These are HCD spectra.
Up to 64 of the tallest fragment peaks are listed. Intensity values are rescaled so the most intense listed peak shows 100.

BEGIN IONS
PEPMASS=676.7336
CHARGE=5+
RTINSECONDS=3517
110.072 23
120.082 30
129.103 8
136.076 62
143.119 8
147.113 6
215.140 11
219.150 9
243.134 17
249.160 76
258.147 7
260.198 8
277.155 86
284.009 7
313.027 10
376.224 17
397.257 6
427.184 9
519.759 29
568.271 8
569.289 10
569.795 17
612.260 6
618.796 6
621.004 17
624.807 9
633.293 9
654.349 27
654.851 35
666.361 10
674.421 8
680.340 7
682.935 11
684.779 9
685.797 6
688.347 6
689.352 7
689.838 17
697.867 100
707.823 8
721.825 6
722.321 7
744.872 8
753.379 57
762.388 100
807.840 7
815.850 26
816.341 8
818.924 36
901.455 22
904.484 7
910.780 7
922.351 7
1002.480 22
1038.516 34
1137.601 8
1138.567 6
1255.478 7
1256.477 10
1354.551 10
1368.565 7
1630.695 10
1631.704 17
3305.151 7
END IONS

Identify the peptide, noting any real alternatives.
{"YLVFEYM(+15.99)DHDLMGLLESGLVHFNENHIK": "very likely", "YLVFEYMDHDLM(+15.99)GLLESGLVHFNENHIK": "long shot"}
The peaks do not settle the modification site.

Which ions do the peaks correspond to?
110.072 is H immonium | 120.082 is F immonium | 129.103 is y1-H2O+ | 136.076 is Y immonium | 147.113 is y1+ | 215.140 is internal LE-CO | 243.134 is internal LE | 249.160 is a2+ | 258.147 is internal SGL | 260.198 is y2+ | 277.155 is b2+ | 376.224 is b3+ | 397.257 is y3+ | 519.759 is y8++ | 569.289 is y9++ | 654.349 is y11++ | 654.851 is y11++ isotope | 689.352 is y12-NH3++ | 697.867 is y12++ | 721.825 is b11++ | 722.321 is b11++ isotope | 753.379 is y13-H2O++ | 762.388 is y13++ | 815.850 is b13++ | 818.924 is y14++ | 901.455 is y7+ | 1038.516 is y8+ | 1630.695 is b13+ | 1631.704 is b13+ isotope

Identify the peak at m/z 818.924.
That's y14++ at m/z 818.924, in other words the last 14 residues (LESGLVHFNENHIK), charge 2+.

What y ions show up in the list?
y1, y2, y3, y7, y8, y9, y11, y12, y13 and y14.

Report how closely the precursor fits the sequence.
Since the calculated m/z is 676.7283, the error works out to +7.8 ppm.